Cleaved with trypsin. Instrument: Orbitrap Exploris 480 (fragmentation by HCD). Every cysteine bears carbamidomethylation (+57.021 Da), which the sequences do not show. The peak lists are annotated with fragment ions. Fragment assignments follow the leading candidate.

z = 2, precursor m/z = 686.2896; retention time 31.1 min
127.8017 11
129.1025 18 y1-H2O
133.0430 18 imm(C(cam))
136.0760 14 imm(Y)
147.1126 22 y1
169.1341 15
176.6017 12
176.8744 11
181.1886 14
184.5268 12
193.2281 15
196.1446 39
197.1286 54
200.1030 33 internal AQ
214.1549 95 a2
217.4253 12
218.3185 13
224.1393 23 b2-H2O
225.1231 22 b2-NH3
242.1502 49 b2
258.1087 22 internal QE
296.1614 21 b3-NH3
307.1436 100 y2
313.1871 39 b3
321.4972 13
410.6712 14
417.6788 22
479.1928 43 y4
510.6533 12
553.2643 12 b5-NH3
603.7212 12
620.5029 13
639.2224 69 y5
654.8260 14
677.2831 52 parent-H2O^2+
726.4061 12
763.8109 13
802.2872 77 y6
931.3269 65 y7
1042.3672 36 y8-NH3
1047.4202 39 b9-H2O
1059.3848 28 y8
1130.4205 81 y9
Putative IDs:
#1 QLAQEYCGDCK	0.99
Formula: C55H86N16O21S2
Calculated mass: 1370.5595 Da
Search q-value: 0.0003
Order not fixed by the main ion series: Q1-L2, G8-D9